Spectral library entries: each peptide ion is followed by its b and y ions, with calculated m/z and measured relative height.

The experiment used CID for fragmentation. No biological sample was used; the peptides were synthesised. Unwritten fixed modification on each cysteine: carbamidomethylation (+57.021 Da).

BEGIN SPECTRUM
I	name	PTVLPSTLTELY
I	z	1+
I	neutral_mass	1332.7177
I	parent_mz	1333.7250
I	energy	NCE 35
M/Z, int, annotation
595.345, 5, b6
696.393, 6, b7
809.477, 15, b8
826.419, 2, y7
910.524, 7, b9
923.472, 62, y8
1036.556, 25, y9
1039.567, 49, b10
1135.625, 4, y10
1152.651, 100, b11
1236.672, 1, y11
END SPECTRUM

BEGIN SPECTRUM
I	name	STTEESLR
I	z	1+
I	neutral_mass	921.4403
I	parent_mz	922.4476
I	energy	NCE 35
M/Z, int, annotation
288.203, 2, y2
375.235, 73, y3
419.177, 7, b4
504.278, 100, y4
548.220, 10, b5
633.320, 15, y5
635.252, 2, b6
734.368, 17, y6
748.336, 6, b7
835.416, 4, y7
END SPECTRUM

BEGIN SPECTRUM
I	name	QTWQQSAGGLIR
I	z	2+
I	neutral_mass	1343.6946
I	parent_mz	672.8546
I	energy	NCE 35
M/Z, int, annotation
230.114, 6, b2
288.203, 29, y2
401.287, 12, y3
416.193, 11, b3
458.309, 33, y4
465.262, 14, y9 2+
515.330, 100, y5
544.251, 17, b4
558.301, 40, y10 2+
586.367, 60, y6
608.825, 7, y11 2+
759.342, 4, b6
801.458, 94, y8
830.379, 7, b7
887.401, 4, b8
929.516, 39, y9
944.422, 3, b9
1057.506, 10, b10
1115.596, 36, y10
1170.590, 14, b11
1216.643, 1, y11
END SPECTRUM

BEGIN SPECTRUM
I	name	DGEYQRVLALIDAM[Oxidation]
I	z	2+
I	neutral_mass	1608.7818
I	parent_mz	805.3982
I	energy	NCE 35
M/Z, int, annotation
237.090, 1, y2
302.098, 8, b3
352.117, 34, y3
424.698, 2, b7 2+
465.162, 24, b4
509.292, 2, y9 2+
516.759, 4, b9 2+
573.321, 9, y10 2+
578.285, 16, y5
593.220, 1, b5
629.843, 12, b11 2+
649.323, 20, y6
654.853, 6, y11 2+
687.357, 8, b12 2+
719.374, 4, y12 2+
722.875, 12, b13 2+
747.885, 14, y13 2+
749.321, 6, b6
762.407, 12, y7
848.390, 6, b7
861.475, 2, y8
961.474, 28, b8
1017.576, 2, y9
1032.511, 20, b9
1145.595, 51, b10
1258.679, 100, b11
1308.698, 49, y11
1373.706, 6, b12
1444.743, 4, b13
END SPECTRUM

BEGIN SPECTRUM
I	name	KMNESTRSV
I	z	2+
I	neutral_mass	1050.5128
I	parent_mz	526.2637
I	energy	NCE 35
M/Z, int, annotation
205.118, 3, y2
260.143, 8, b2
361.219, 3, y3
374.186, 3, b3
424.208, 17, b7 2+
462.267, 12, y4
467.724, 12, b8 2+
503.228, 10, b4
549.299, 42, y5
590.260, 2, b5
678.342, 19, y6
691.308, 2, b6
792.385, 100, y7
923.425, 92, y8
934.441, 3, b8
END SPECTRUM

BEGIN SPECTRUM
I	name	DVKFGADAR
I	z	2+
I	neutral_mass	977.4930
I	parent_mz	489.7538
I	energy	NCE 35
M/Z, int, annotation
175.119, 4, y1
246.156, 100, y2
343.198, 4, b3
361.183, 2, y3
382.706, 54, y7 2+
432.220, 76, y4
547.287, 2, b5
618.325, 7, b6
636.310, 56, y6
733.352, 63, b7
764.405, 7, y7
END SPECTRUM

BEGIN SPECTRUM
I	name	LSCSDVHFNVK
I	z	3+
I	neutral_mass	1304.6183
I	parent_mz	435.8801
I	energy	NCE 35
M/Z, int, annotation
201.123, 7, b2
246.181, 2, y2
322.679, 3, y5 2+
372.214, 47, y6 2+
473.708, 6, b8 2+
507.293, 4, y4
553.258, 100, y9 2+
563.213, 9, b5
596.774, 91, y10 2+
644.352, 2, y5
END SPECTRUM

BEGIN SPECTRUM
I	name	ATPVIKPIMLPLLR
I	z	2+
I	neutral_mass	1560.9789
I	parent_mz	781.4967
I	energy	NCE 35
M/Z, int, annotation
369.213, 6, b4
476.804, 2, y8 2+
482.297, 9, b5
498.340, 4, y4
540.852, 6, y9 2+
597.394, 1, y10 2+
611.424, 3, y5
695.454, 78, y12 2+
742.464, 4, y6
745.978, 2, y13 2+
855.548, 2, y7
952.601, 100, y8
1064.654, 2, b10
1080.696, 23, y9
1193.780, 8, y10
1292.849, 1, y11
1389.901, 1, y12
END SPECTRUM

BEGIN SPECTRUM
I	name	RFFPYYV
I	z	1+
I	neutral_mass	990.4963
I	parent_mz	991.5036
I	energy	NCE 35
M/Z, int, annotation
281.150, 3, y2
304.177, 4, b2
451.245, 15, b3
541.266, 24, y4
548.298, 3, b4
688.334, 11, y5
711.361, 20, b5
835.403, 2, y6
874.425, 100, b6
END SPECTRUM